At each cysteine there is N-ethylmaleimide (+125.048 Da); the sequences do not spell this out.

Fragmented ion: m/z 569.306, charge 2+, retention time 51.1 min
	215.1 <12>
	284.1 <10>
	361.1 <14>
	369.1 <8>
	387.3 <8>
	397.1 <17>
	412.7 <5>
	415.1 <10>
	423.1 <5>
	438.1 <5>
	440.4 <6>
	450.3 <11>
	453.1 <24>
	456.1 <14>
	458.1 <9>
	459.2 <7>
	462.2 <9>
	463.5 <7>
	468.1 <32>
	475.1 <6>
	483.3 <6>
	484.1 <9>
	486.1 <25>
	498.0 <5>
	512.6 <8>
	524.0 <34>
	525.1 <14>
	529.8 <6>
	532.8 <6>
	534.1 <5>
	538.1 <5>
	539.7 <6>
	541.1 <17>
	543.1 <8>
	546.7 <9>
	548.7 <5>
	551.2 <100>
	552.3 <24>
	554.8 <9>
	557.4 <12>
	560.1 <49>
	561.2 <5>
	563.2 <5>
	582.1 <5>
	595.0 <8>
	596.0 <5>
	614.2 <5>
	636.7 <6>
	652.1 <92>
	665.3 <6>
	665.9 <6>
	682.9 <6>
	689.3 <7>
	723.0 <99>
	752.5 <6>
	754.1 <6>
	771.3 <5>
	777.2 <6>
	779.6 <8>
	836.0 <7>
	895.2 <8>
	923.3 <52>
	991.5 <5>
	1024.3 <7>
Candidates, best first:
  LTTVAGAYWR (secure, 99%)
Mods: none | Formula: C53H80N14O14 | Intensity explained: 54% | Bond coverage: 7 of 9 | Observed mass: 1136.597 Da | Order not shown by the fragments: T3-V4, W9-R10
Identified fragments: b2 (215.1), y2 (361.1), b4-H2O (397.1), b4 (415.1), y8-H2O++ (453.1), y8++ (462.2), b5-H2O (468.1), b5 (486.1), y9++ (512.6), y3 (524.0), b6 (543.1), parent-H2O++ (560.1), y4 (595.0), b7 (614.2), y5 (652.1), y6 (723.0), b8 (777.2), y8 (923.3), y9 (1024.3)

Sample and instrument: Proteolysis: trypsin. Peptides were fragmented with CID and the spectra were recorded on Orbitrap Fusion Lumos. Fragment m/z values are accurate only to about 0.5.